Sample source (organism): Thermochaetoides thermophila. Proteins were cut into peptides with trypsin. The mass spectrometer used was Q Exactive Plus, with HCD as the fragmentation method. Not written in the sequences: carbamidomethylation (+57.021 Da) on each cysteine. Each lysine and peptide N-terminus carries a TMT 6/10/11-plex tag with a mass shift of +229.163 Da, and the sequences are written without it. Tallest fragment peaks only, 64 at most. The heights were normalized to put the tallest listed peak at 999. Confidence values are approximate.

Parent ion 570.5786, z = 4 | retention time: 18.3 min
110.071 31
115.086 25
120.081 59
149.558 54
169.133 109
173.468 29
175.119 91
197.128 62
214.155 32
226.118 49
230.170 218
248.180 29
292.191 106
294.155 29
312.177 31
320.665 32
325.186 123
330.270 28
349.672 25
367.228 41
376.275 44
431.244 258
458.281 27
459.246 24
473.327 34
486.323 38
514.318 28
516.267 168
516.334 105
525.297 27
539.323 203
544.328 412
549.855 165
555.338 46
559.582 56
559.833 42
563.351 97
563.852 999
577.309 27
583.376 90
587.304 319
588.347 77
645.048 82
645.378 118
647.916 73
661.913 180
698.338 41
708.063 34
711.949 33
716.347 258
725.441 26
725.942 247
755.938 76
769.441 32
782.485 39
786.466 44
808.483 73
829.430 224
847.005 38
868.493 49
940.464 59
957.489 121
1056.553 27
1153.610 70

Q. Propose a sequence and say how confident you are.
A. SNLPQKPVQLEAGFHR
Reliability: 0.99

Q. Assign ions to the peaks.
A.
- Imm-H, 110.071
- Imm-F, 120.081
- internal PV-CO, 169.133
- y1, 175.119
- internal PV, 197.128
- internal PQ, 226.118
- intact tag, 230.170
- y5++, 294.155
- y2, 312.177
- internal NLP, 325.186
- y6-H2O++, 349.672
- b2, 431.244
- y3, 459.246
- internal QK, 486.323
- y4, 516.267
- a3, 516.334
- b3, 544.328
- b6-NH3++, 555.338
- b6++, 563.852
- y10++, 577.309
- internal PQK, 583.376
- y5, 587.304
- b8++, 661.913
- y6-H2O, 698.338
- y6, 716.347
- b9++, 725.942
- y11++, 755.938
- b5, 769.441
- b10++, 782.485
- y7, 829.430
- b11++, 847.005
- y13++, 868.493
- y8-NH3, 940.464
- y8, 957.489
- y9, 1056.553
- y10, 1153.610

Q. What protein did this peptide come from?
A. Uncharacterized protein (CTHT_0001040, G0RYY7, Chaetomium thermophilum), residues 378 to 393.

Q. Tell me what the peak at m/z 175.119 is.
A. It is y1 at m/z 175.119: the last residue (R), charge 1+.

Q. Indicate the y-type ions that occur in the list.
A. y1, y2, y3, y4, y5, y6, y7, y8, y9, y10, y11 and y13.